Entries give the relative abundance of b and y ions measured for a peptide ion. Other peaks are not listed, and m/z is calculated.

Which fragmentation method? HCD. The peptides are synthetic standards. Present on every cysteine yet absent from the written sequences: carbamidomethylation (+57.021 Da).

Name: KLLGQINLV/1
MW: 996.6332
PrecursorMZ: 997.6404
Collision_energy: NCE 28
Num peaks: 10
345.213 4 y3
355.270 9 b3
540.350 33 b5
586.356 3 y5
643.377 6 y6
653.434 83 b6
756.461 13 y7
767.477 48 b7
869.545 9 y8
880.561 100 b8

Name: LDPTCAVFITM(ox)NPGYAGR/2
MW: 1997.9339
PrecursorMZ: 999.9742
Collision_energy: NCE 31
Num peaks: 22
175.119 11 y1
232.140 16 y2
303.178 20 y3
326.171 4 b3
427.219 2 b4
466.241 11 y4
523.262 4 y5
587.249 5 b5
620.315 61 y6
658.286 29 b6
734.358 29 y7
757.355 30 b7
881.393 21 y8
885.919 18 y16(2+)
904.423 20 b8
982.441 91 y9
1017.507 5 b9
1095.525 48 y10
1242.594 100 y11
1341.662 36 y12
1412.699 16 y13
1572.730 5 y14

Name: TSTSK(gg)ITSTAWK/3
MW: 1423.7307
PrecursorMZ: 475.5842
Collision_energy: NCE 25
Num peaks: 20
147.113 15 y1
189.087 45 b2
296.658 3 y5(2+)
310.156 5 b5(2+)
333.192 13 y2
347.182 6 y6(2+)
366.698 4 b6(2+)
403.724 4 y7(2+)
404.229 23 y3
417.222 12 b7(2+)
505.277 30 y4
524.793 13 y8(2+)
568.309 20 y9(2+)
592.309 86 y5
618.833 44 y10(2+)
662.349 18 y11(2+)
693.357 100 y6
732.389 15 b6
806.441 27 y7
833.436 4 b7

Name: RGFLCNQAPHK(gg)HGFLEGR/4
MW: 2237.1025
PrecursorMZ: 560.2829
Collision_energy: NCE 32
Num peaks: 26
175.119 5 y1
232.140 14 y2
237.645 2 b4(2+)
317.660 5 b5(2+)
361.198 27 b3
374.682 13 b6(2+)
408.212 3 y7(2+)
431.227 11 y10(3+)
438.711 11 b7(2+)
474.282 64 b4
529.281 10 y8(2+)
588.955 3 b14(3+)
597.810 34 y9(2+)
621.336 9 y5
634.313 30 b5
646.336 100 y10(2+)
678.357 27 y6
681.855 22 y11(2+)
745.884 4 y12(2+)
748.356 22 b6
802.906 10 y13(2+)
815.416 27 y7
876.414 12 b7
947.452 8 b8
1057.554 16 y8
1291.665 3 y10

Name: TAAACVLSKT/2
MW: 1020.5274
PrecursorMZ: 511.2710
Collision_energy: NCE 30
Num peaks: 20
120.066 13 y1
173.092 100 b2
244.129 40 b3
248.160 15 y2
315.166 7 b4
335.193 23 y3
354.191 8 y6(2+)
389.710 3 y7(2+)
425.229 3 y8(2+)
448.277 21 y4
451.742 3 b9(2+)
460.747 2 y9(2+)
475.197 2 b5
547.345 13 y5
574.265 3 b6
707.376 28 y6
778.413 34 y7
849.450 83 y8
902.476 2 b9
920.487 9 y9

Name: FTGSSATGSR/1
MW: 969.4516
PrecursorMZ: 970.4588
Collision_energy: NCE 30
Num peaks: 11
175.119 100 y1
249.123 11 b2
262.151 13 y2
319.172 21 y3
420.220 32 y4
491.257 28 y5
578.289 18 y6
652.294 20 b7
665.321 13 y7
722.343 23 y8
796.347 11 b9

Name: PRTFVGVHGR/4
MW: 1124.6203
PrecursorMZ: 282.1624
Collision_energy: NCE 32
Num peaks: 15
127.584 4 b2(2+)
175.119 47 y1
178.108 3 b3(2+)
185.103 100 y3(2+)
232.140 83 y2
234.638 8 y4(2+)
254.161 42 b2
263.148 21 y5(2+)
312.682 6 y6(2+)
369.199 80 y3
468.268 11 y4
502.277 23 b4
525.289 66 y5
624.358 11 y6
658.367 9 b6

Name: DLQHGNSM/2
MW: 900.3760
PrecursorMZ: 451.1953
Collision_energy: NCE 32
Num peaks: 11
150.058 100 y1
229.118 16 b2
237.090 40 y2
351.133 4 y3
357.177 3 b3
494.236 14 b4
545.214 10 y5
551.257 21 b5
665.300 38 b6
673.272 4 y6
752.332 14 b7

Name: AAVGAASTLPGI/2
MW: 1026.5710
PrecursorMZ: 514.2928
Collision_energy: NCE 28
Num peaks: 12
132.102 5 y1
143.081 3 b2
189.123 3 y2
242.150 3 b3
286.176 100 y3
299.171 2 b4
370.208 4 b5
399.260 3 y4
441.246 6 b6
528.278 1 b7
629.325 2 b8
742.409 3 b9

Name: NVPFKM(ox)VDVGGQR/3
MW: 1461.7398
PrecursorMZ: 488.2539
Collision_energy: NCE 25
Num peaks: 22
175.119 3 y1
209.114 1 y4(2+)
258.648 6 y5(2+)
360.199 10 y3
365.696 1 y7(2+)
367.189 9 b6(2+)
416.723 4 b7(2+)
417.220 100 y4
474.236 27 b8(2+)
516.289 40 y5
523.771 5 b9(2+)
552.281 1 b10(2+)
576.795 1 y10(2+)
586.335 2 b5
625.322 5 y11(2+)
631.316 29 y6
674.856 6 y12(2+)
730.384 7 y7
733.370 7 b6
832.439 5 b7
877.420 2 y8
947.466 14 b8

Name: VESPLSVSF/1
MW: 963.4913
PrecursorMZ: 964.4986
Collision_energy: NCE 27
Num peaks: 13
229.118 7 b2
253.118 12 y2
316.150 16 b3
352.187 1 y3
413.203 8 b4
439.219 5 y4
526.287 29 b5
552.303 2 y5
613.319 43 b6
649.356 100 y6
712.388 55 b7
736.388 32 y7
799.420 12 b8

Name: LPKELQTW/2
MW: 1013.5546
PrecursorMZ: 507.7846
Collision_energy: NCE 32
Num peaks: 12
205.097 100 y1
211.144 13 b2
306.145 79 y2
339.239 10 b3
405.740 4 b7(2+)
451.243 24 y7(2+)
468.282 33 b4
581.366 17 b5
709.424 39 b6
804.425 18 y6
810.472 30 b7
901.478 54 y7

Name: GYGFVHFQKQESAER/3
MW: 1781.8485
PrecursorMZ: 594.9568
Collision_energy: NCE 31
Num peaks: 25
175.119 7 y1
221.092 14 b2
278.114 11 b3
304.162 3 y2
375.199 3 y3
424.217 5 y7(2+)
425.182 2 b4
462.231 15 y4
524.250 1 b5
561.781 9 y9(2+)
591.273 18 y5
596.799 3 b10(2+)
630.310 47 y10(2+)
661.309 5 b6
679.844 20 y11(2+)
719.332 19 y6
753.378 9 y12(2+)
781.889 100 y13(2+)
808.378 2 b7
847.427 10 y7
936.436 4 b8
975.485 12 y8
1064.531 2 b9
1122.554 15 y9
1259.613 4 y10

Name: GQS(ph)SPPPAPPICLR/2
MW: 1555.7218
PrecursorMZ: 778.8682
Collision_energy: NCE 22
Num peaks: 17
175.119 3 y1
353.086 1 b3
440.118 3 b4
448.234 4 y3
510.787 3 y9(2+)
559.313 100 y10(2+)
602.829 3 y11(2+)
658.370 2 y5
686.328 7 y12(2+)
750.357 3 y13(2+)
755.423 47 y6
802.313 13 b8
923.513 6 y8
1020.566 16 y9
1109.503 2 b11
1117.619 19 y10
1204.651 2 y11